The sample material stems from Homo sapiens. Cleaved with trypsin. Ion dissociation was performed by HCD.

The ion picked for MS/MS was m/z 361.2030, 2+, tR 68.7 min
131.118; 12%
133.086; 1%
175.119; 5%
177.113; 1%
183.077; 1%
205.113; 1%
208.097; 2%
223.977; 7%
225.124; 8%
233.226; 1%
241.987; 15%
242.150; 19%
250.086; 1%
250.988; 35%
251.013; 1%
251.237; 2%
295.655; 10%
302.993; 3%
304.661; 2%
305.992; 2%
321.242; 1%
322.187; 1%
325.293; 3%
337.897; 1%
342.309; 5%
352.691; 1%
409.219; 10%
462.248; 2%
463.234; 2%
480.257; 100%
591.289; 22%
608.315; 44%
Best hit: LQASFR (65%) / IQASFR (35%)
The sequence fits with Ile and with Leu.
Measured neutral mass: 720.391 Da
Marked peaks (first sequence): 480.257 [y4], 608.315 [y5], 591.289 [y5-NH3], 242.150 [b2], 295.655 [y5-H2O(2+)], 409.219 [y3], 225.124 [b2-NH3], 175.119 [y1], 463.234 [y4-NH3], 304.661 [y5(2+)], 462.248 [y4-H2O], 322.187 [y2], 352.691 [precursor-NH3(2+)]